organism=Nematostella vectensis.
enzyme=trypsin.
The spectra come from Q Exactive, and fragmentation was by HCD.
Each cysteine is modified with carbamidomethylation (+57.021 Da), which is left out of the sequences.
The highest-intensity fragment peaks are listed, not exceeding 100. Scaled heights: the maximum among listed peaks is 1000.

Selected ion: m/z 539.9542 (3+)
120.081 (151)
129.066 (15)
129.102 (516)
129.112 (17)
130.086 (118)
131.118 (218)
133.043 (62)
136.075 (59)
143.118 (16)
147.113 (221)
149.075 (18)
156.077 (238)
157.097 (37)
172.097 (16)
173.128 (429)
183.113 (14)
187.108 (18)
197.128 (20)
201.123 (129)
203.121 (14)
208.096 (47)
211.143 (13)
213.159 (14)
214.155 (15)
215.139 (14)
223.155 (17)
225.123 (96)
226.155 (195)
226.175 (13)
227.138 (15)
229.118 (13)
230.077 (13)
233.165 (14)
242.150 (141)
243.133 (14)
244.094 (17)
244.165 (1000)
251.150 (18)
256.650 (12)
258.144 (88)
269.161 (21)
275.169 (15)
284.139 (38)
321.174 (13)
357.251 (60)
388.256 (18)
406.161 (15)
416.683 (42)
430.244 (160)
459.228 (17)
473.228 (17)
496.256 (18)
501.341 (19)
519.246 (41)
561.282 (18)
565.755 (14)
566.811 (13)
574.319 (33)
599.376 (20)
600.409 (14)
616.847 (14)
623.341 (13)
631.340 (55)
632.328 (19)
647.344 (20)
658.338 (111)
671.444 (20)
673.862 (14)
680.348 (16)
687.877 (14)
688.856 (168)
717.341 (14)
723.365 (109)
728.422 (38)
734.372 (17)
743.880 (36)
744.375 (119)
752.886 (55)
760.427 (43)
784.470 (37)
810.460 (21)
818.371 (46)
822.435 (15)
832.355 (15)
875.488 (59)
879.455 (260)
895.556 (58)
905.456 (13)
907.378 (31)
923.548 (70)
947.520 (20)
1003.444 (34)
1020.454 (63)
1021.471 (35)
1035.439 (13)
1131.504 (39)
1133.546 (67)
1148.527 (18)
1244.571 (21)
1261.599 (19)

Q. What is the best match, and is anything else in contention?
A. LQDNGSKFEEIIPK (almost certain)

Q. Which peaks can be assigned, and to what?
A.
y2: 244.165
y1-H2O: 129.102
y1: 147.113
y2-H2O: 226.155
y12++: 688.856
immonium F: 120.081
b2: 242.150
y13-NH3++: 744.375
y1-NH3: 130.086
b2-NH3: 225.123
y3: 357.251
y7: 875.488
y11++: 631.340
y13++: 752.886
int. FEEI: 519.246
b10-NH3: 1131.504
y6: 728.422
y13-H2O++: 743.880
y10++: 574.319
b11-NH3: 1244.571
y5: 599.376
b11: 1261.599
b10: 1148.527
y12-NH3++: 680.348
y2-NH3: 227.138
int. FEE: 406.161
a2: 214.155
b10-H2O++: 565.755